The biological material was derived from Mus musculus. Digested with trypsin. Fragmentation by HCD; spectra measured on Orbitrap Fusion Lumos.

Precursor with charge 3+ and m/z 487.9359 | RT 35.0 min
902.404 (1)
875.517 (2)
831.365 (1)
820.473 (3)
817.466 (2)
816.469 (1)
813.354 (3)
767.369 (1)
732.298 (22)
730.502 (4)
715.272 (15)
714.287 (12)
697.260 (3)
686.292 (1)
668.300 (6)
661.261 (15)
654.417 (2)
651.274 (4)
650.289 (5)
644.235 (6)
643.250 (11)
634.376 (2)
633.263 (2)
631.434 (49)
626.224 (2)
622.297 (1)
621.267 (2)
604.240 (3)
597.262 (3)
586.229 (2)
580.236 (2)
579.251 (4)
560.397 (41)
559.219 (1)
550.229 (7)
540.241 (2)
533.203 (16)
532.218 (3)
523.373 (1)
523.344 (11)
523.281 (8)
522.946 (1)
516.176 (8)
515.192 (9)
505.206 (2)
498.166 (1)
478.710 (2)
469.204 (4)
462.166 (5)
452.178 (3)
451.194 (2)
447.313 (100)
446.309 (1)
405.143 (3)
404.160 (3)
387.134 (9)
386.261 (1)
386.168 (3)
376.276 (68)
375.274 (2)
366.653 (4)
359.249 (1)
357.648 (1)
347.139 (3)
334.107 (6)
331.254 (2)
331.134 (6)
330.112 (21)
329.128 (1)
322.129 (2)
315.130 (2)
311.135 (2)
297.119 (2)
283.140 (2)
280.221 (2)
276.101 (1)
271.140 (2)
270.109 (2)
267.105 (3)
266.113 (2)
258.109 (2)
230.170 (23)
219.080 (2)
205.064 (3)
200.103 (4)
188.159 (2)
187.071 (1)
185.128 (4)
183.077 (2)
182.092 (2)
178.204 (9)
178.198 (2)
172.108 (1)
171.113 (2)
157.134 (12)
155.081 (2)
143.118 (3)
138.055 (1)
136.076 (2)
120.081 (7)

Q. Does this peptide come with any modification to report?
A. Yes. Present: oxidation on M3 and a TMT 6/10/11-plex tag on K12.

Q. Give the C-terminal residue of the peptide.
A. It is lysine (K).

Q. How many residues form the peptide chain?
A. The peptide has 12 residues.

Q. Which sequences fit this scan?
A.
1) QAM[Oxidation]GEQAVALAK[TMT6plex] - 99%

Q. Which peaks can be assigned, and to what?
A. {"y1+": 376.276, "y2+": 447.313, "y3+": 560.397, "y4+": 631.434, "y5+": 730.502, "b2+": 200.103, "b3+": 347.139, "b4+": 404.160, "b5+": 533.203, "b6+": 661.261, "b7+": 732.298, "b8+": 831.365, "b9+": 902.404, "y1-NH3+": 359.249, "b2-H2O+": 182.092, "b2-NH3+": 183.077, "b3-CH4SO+": 283.140, "b3-H2O+": 329.128, "b3-NH3+": 330.112, "b4-NH3+": 387.134, "b5-CH4SO+": 469.204, "b5-H2O+": 515.192, "b5-NH3+": 516.176, "b6-CH4SO+": 597.262, "b6-H2O+": 643.250, "b6-NH3+": 644.235, "b7-CH4SO+": 668.300, "b7-H2O+": 714.287, "b7-NH3+": 715.272, "b8-CH4SO+": 767.369, "b8-H2O+": 813.354, "a2+": 172.108, "a5+": 505.206, "a6+": 633.263, "int(AV-CO)": 143.118, "int(AL-CO)": 157.134, "int(AV)": 171.113, "int(AL)": 185.128, "int(GE)": 187.071, "int(M[Oxidation]G)": 205.064, "int(AM[Oxidation])": 219.080, "int(EQ)": 258.109, "int(AM[Oxidation]G)": 276.101, "int(GEQ-H2O)": 297.119, "int(GEQ)": 315.130, "int(M[Oxidation]GE)": 334.107, "int(GEQA)": 386.168, "int(AM[Oxidation]GE)": 405.143, "int(M[Oxidation]GEQ)": 462.166, "cleaved tag": 230.170}

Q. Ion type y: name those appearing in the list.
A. y1, y2, y3, y4 and y5.

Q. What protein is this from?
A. Propionyl-CoA carboxylase alpha chain, mitochondrial (Pcca, Q91ZA3), residues 310 to 321.

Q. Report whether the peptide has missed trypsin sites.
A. Missed cleavages: none.